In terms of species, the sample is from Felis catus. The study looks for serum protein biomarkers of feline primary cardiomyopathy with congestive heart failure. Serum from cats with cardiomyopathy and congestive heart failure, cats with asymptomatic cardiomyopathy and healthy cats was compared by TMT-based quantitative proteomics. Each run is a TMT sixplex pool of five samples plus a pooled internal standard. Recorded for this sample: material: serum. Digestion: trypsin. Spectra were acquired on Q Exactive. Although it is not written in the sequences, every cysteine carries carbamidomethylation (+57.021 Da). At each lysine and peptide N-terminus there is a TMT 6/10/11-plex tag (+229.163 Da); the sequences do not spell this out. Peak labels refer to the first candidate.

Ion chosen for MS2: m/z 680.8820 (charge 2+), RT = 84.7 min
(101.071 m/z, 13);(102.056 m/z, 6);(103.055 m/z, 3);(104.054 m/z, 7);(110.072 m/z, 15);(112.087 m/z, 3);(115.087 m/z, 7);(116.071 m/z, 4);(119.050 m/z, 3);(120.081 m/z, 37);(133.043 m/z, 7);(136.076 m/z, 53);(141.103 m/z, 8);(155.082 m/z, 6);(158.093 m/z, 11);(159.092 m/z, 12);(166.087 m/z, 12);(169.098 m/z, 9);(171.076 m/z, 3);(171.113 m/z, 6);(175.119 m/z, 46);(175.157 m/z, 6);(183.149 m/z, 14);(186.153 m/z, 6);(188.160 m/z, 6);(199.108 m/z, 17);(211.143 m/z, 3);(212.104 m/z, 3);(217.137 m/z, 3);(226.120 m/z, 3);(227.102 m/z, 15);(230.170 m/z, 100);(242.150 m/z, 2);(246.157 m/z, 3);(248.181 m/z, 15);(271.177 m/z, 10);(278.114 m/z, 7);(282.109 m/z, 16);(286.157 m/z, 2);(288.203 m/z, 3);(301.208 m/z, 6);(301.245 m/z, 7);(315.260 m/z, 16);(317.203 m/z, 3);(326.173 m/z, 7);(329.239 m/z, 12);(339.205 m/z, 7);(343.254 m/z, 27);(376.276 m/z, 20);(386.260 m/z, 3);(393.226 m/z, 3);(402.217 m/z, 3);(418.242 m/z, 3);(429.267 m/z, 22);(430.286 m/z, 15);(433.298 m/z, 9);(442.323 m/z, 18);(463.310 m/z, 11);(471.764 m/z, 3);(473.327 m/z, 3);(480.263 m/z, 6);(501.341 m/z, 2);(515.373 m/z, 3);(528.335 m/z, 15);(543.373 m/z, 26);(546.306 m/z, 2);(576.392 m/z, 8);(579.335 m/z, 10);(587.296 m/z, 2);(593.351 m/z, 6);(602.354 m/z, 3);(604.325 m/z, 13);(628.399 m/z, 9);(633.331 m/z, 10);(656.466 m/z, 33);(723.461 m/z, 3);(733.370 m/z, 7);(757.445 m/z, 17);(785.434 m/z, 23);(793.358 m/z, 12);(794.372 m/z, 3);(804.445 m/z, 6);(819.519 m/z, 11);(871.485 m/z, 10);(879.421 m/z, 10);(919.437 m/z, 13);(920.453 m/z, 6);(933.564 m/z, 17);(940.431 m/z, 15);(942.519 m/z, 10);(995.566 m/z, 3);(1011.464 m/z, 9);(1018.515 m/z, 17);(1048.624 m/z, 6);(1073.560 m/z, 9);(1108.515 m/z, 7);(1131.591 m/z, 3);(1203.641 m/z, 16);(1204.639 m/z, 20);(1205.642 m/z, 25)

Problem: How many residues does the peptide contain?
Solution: Peptide length = 9 residues.

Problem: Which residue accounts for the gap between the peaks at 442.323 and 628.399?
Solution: Gap of 186.076 observed, consistent with residue mass 186.079 for tryptophan (W).

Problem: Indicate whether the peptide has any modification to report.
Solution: Negative.

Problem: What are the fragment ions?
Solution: 175.119 is y1 +R, 288.203 is y2 +I, 604.325 is y5 +NAM, 733.370 is y6 +E, 919.437 is y7 +W, 1018.515 is y8 +V, 343.254 is b1 +L, 442.323 is b2 +V, 628.399 is b3 +W, 757.445 is b4 +E, 871.485 is b5 +N, 942.519 is b6 +A, 1073.560 is b7 +M, 158.093 is y1-NH3, 271.177 is y2-NH3, 402.217 is y3-NH3, 587.296 is y5-NH3, 315.260 is a1, 102.056 is immonium E, 104.054 is immonium M, 112.087 is immonium R-NH3, 159.092 is immonium W, 230.170 is intact tag

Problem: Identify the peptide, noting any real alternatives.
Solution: LVWENAMIR
Certainty: 99%